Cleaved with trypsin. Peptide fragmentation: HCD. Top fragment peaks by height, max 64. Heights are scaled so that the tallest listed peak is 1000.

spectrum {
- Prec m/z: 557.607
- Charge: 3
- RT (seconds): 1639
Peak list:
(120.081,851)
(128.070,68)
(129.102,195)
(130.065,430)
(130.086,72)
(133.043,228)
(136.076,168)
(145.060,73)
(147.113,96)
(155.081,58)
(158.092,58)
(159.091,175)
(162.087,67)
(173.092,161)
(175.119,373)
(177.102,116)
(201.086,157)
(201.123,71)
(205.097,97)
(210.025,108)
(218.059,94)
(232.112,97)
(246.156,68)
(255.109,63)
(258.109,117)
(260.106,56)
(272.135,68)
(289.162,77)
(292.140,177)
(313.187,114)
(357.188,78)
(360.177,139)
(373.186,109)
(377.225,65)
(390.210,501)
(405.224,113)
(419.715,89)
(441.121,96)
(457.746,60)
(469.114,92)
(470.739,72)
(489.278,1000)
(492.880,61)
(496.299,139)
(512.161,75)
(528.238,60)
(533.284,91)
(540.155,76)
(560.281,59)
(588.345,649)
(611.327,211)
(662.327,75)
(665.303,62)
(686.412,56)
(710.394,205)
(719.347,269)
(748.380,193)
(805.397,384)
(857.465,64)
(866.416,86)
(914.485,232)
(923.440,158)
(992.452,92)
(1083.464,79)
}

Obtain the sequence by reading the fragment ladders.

A neutral mass of 1669.799 Da follows from the precursor at m/z 557.607 with charge 3+.

Series: y; read from: C-terminus; start: water plus a proton (19.018):
y1 175.119: +156.101 = R
y2 289.162: +114.043 = N
y3 390.210: +101.048 = T
y4 489.278: +99.068 = V
y5 588.345: +99.067 = V
y6 748.380: +160.035 = C(+57.02)
y7 805.397: +57.017 = G
Whole peptide (MH+) minus the last y ion: 865.41 = a gap, not read here

From the N-terminus, the b series, with one proton (1.007) as its origin:
b2 155.081: +154.074 = maybe G + P; order not shown
b3 292.140: +137.059 = H
b4 405.224: +113.084 = L/I
b5 533.284: +128.060 = Q
b6 662.327: +129.043 = E
b7 719.347: +57.020 = G
b8 866.416: +147.069 = F
b9 923.440: +57.024 = G
b10 1083.464: +160.024 = C(+57.02)

That gives <gap 154.074>HLQEGFGC(cam)VVTNR; these steps do not settle the rest. I and L are not distinguished.

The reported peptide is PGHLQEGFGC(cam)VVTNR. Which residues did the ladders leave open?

The gap of 154.074 is PG, calculated 154.074.
Calculated mass 1669.799 Da; observed 1669.799 Da.

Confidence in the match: very high
Peak identities:
immonium F: 120.08
immonium C(cam): 133.04
b2: 155.08
y1-NH3: 158.09
y1: 175.12
int(GF-CO): 177.10
int(VT): 201.12
int(GF): 205.10
int(GC(cam)): 218.06
int(C(cam)V-CO): 232.11
int(QE): 258.11
int(C(cam)V): 260.11
y2-NH3: 272.14
y2: 289.16
b3: 292.14
b7^2: 360.18
y3-NH3: 373.19
y3: 390.21
b4: 405.22
y4: 489.28
b5: 533.28
y5: 588.35
b6: 662.33
b7: 719.35
y6: 748.38
y7: 805.40
b8: 866.42
b9: 923.44
y9-NH3: 992.45
b10: 1083.46